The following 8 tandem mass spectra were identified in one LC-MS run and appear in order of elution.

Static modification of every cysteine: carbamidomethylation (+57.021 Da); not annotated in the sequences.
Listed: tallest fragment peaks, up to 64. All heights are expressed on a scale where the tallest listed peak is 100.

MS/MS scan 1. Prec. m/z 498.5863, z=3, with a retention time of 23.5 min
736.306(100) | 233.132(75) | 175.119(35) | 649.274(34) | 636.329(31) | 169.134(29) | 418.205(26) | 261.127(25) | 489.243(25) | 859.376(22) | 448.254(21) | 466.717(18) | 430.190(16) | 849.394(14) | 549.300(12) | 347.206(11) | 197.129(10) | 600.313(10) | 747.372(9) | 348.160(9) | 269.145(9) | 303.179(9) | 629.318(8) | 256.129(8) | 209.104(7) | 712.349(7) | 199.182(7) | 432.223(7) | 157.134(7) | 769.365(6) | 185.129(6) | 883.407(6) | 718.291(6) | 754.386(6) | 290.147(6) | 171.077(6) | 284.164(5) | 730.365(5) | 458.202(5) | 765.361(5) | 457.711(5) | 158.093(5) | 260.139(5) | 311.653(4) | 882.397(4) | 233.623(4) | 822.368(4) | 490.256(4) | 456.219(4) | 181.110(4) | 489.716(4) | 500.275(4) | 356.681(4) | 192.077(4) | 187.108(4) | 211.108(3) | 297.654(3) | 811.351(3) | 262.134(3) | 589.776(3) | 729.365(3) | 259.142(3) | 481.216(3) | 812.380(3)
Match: KLEEETQSTTATR (confidence 0.99)
Formula: C60H104N18O26
Error: +0.1 ppm
Ions assigned: y1 at 175.119 | y3 at 347.206 | y4 at 448.254 | y5 at 549.300 | y6 at 636.329 | b4 at 500.275 | b5 at 629.318 | b6 at 730.365 | y1-NH3 at 158.093 | y2-NH3 at 259.142 | y7-NH3 at 747.372 | b6-H2O at 712.349 | b6-H2O++ at 356.681

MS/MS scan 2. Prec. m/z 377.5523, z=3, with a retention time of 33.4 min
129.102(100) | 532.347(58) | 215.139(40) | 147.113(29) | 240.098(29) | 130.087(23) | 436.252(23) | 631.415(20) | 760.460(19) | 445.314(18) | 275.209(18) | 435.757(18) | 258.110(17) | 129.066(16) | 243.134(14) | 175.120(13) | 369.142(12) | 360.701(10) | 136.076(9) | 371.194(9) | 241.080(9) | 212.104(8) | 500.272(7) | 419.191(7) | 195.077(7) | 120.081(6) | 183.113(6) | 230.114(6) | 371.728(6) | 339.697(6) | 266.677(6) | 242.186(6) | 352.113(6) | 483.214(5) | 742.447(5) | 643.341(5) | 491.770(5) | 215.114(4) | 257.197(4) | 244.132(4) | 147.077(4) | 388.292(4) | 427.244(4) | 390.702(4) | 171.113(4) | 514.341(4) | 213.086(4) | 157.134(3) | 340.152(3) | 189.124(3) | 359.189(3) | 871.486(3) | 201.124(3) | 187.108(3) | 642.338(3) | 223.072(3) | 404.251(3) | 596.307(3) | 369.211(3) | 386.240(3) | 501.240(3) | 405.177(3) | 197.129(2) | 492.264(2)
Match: LEQEVSGLKK (confidence 0.99)
Formula: C49H87N13O17
Error: +0.7 ppm
Ions assigned: y1 at 147.113 | y2 at 275.209 | y3 at 388.292 | y4 at 445.314 | y5 at 532.347 | y5++ at 266.677 | y6 at 631.415 | y7 at 760.460 | b2 at 243.134 | b3 at 371.194 | y1-H2O at 129.102 | y1-NH3 at 130.087 | y2-H2O at 257.197 | y5-H2O at 514.341 | y7-H2O at 742.447 | y7-H2O++ at 371.728 | y8-NH3 at 871.486 | y8-H2O++ at 435.757 | y8-NH3++ at 436.252 | b4-NH3 at 483.214 | a2 at 215.139 | internal GL at 171.113 | internal VS at 187.108 | internal EQ-CO at 230.114 | internal EQ-H2O at 240.098 | internal LK at 242.186 | internal VSG at 244.132 | internal EQ at 258.110 | internal SGLK at 386.240

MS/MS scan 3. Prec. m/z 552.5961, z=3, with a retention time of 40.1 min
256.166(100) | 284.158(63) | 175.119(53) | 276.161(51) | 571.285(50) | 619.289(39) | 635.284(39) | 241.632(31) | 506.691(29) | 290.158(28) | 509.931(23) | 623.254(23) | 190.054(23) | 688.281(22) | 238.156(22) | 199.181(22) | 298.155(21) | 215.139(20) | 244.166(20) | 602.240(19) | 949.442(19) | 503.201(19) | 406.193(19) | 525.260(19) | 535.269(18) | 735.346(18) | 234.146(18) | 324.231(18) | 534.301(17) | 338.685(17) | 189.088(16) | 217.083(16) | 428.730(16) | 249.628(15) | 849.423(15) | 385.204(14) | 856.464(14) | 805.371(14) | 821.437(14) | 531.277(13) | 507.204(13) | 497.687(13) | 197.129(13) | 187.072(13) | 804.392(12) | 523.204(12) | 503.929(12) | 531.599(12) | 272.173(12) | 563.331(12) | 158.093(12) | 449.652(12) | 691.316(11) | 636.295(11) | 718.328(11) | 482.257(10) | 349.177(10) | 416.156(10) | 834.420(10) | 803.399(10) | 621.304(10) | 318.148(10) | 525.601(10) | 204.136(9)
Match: MPRPPPPTM[Oxidation]PESM[Oxidation]R (confidence 0.90)
Formula: C69H114N20O21S3
Error: +2.1 ppm
Ions assigned: y1 at 175.119 | y5 at 635.284 | y5++ at 318.148 | y11++ at 636.295 | b3 at 385.204 | b4 at 482.257 | b4++ at 241.632 | b5++ at 290.158 | b6++ at 338.685 | y1-NH3 at 158.093 | y5-CH4SO at 571.285 | b8-H2O++ at 428.730

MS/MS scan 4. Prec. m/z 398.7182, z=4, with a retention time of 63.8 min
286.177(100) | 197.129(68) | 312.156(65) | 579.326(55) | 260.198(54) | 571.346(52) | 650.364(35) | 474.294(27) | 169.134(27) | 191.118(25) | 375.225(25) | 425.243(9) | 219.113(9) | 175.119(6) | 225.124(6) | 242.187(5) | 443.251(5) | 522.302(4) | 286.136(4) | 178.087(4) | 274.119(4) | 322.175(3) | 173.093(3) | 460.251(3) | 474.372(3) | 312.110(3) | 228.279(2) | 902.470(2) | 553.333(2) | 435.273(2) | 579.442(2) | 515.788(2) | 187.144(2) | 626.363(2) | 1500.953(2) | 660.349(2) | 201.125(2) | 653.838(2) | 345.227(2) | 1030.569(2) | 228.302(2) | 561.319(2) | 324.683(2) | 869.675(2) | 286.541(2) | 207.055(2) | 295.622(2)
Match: ITAFEKEFTQHIK (confidence 0.90)
Formula: C74H114N18O21
Error: +1.9 ppm
Ions assigned: y2 at 260.198 | y5 at 626.363 | y7 at 902.470 | y8 at 1030.569 | y8++ at 515.788 | y10++ at 653.838 | b3 at 286.177 | y2-H2O at 242.187 | b2-H2O at 197.129 | a2 at 187.144

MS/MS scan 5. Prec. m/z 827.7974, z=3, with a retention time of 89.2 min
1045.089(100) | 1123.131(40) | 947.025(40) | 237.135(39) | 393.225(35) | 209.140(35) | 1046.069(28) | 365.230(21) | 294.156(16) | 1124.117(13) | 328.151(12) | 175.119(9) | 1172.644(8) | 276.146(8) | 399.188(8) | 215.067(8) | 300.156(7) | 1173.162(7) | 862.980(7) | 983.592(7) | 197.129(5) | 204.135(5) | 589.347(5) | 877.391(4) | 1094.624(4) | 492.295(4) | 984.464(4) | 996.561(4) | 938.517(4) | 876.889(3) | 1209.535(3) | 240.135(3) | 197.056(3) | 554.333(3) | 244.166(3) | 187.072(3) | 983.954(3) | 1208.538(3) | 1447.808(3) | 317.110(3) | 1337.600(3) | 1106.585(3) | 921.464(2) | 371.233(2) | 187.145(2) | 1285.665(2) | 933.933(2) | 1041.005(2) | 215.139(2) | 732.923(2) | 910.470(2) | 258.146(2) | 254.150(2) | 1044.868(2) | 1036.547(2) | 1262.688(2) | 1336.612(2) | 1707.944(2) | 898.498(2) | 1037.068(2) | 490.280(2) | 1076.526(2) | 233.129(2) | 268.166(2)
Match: HVGVPVPAPYPVAVDRPVPYPVR (confidence 0.99)
Formula: C118H181N31O28
Error: +0.5 ppm
Ions assigned: y1 at 175.119 | y8++ at 492.295 | y13++ at 732.923 | y15++ at 862.980 | y16++ at 898.498 | y17++ at 947.025 | y18++ at 996.561 | y19++ at 1045.089 | y20++ at 1094.624 | y21++ at 1123.131 | b2 at 237.135 | b3 at 294.156 | b4 at 393.225 | b5 at 490.280 | b6 at 589.347 | y13-NH3 at 1447.808 | y17-NH3++ at 938.517 | b3-H2O at 276.146 | a2 at 209.140 | a4 at 365.230 | internal VP at 197.129 | internal GVP at 254.150 | internal VPA at 268.166
Probable co-eluting peptide: GSLLIDSSTIDPNVPK [z=2] - y2 at 244.166 | b3 at 258.146 | b4 at 371.233 | y5 at 554.333 | y12 at 1285.665

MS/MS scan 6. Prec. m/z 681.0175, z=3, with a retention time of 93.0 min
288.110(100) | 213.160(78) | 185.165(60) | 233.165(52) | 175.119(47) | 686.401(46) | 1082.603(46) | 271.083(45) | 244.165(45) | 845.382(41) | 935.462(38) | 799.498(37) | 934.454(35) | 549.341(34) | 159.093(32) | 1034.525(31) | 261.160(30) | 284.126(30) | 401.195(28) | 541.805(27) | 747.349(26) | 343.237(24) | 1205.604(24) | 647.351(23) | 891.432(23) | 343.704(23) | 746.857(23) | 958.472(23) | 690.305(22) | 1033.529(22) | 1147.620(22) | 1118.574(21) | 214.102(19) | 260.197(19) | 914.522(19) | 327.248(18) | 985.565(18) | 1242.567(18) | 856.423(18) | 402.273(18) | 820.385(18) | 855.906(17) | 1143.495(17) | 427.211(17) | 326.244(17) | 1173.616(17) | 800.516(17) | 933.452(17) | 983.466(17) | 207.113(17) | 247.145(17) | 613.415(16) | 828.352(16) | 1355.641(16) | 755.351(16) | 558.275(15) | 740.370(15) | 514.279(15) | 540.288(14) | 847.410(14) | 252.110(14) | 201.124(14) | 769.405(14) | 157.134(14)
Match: IFENHNIDCVIHFAALK (confidence 0.99)
Formula: C93H141N25O25S
Error: +2.7 ppm
Ions assigned: y2 at 260.197 | y4 at 402.273 | y5 at 549.341 | y6 at 686.401 | y6++ at 343.704 | y7 at 799.498 | y10 at 1173.616 | y13++ at 769.405 | b2 at 261.160 | b6 at 755.351 | b8 at 983.466 | b9 at 1143.495 | b10 at 1242.567 | b11 at 1355.641 | b12++ at 746.857 | b13++ at 820.385 | b14++ at 855.906 | b15++ at 891.432 | b14-NH3++ at 847.410 | a2 at 233.165 | internal HFAA at 427.211

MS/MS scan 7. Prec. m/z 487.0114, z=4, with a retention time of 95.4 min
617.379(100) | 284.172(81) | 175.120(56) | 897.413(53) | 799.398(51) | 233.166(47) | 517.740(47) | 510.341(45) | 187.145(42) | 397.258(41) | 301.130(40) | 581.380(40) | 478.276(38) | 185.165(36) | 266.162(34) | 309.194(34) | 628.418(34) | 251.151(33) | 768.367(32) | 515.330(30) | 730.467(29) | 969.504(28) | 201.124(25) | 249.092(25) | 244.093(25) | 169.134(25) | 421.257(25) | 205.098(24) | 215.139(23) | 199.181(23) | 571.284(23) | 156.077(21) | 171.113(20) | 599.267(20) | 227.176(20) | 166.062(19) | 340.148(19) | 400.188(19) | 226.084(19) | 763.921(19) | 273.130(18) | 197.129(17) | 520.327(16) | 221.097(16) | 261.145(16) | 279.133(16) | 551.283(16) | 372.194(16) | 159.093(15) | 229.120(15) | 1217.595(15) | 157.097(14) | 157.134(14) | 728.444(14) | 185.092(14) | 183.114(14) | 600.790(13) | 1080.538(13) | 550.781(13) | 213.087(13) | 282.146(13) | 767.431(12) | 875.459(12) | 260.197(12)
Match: M[Oxidation]TGIADRLDIDFAIIHK (confidence 0.90)
Formula: C86H141N23O26S
Error: +1.3 ppm
Ions assigned: y2 at 284.172 | y3 at 397.258 | y4 at 510.341 | y5 at 581.380 | y6 at 728.444 | y13++ at 763.921 | b2 at 249.092 | b11 at 1217.595 | y2-H2O at 266.162 | b2-CH4SO at 185.092 | b11-NH3++ at 600.790 | a2 at 221.097

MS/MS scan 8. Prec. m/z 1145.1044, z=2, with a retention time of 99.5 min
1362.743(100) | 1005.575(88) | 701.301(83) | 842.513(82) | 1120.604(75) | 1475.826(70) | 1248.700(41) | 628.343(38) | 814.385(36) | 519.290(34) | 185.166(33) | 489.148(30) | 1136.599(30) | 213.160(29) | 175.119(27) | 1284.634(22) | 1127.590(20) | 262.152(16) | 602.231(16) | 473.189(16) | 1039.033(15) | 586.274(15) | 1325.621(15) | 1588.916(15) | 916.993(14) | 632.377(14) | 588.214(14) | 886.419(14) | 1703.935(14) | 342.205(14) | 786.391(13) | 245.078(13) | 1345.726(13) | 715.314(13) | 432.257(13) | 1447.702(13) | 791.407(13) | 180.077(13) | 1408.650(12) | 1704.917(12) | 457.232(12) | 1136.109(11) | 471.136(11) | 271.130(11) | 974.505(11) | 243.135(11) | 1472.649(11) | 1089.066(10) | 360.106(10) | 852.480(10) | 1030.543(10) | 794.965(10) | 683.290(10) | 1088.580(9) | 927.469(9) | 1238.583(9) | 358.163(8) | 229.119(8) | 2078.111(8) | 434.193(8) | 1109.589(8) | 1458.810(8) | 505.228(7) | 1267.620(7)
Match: IVEDEDIINKDYPLLSAVSR (confidence 0.99)
Formula: C101H165N25O35
Error: +1.9 ppm
Ions assigned: y1 at 175.119 | y2 at 262.152 | y4 at 432.257 | y5 at 519.290 | y6 at 632.377 | y8 at 842.513 | y9 at 1005.575 | y10 at 1120.604 | y11 at 1248.700 | y12 at 1362.743 | y13 at 1475.826 | y14 at 1588.916 | y14++ at 794.965 | y15 at 1703.935 | y15++ at 852.480 | y16++ at 916.993 | y17++ at 974.505 | y18++ at 1039.033 | b2 at 213.160 | b3 at 342.205 | b4 at 457.232 | b5 at 586.274 | b6 at 701.301 | b7 at 814.385 | b8 at 927.469 | b11 at 1284.634 | b12 at 1447.702 | y12-NH3 at 1345.726 | y13-NH3 at 1458.810 | b6-H2O at 683.290 | b11-NH3 at 1267.620 | a2 at 185.166 | a7 at 786.391 | p-H2O++ at 1136.109 | p-NH3++ at 1136.599 | internal VE at 229.119 | internal ED at 245.078 | internal EDI at 358.163 | internal DED at 360.106 | internal VEDE at 473.189 | internal EDED at 489.148

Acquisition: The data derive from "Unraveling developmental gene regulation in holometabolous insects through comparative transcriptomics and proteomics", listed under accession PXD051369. The sample derives from Bombyx mori. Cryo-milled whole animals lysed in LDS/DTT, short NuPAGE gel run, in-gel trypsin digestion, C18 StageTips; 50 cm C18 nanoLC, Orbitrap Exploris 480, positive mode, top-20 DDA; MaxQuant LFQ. Sample conditions: material: whole animal; time: pupa, day 3 post-pupation; stage: pupa. Protease for the digest: trypsin. Spectra were acquired by HCD fragmentation; the instrument was Orbitrap Exploris 480.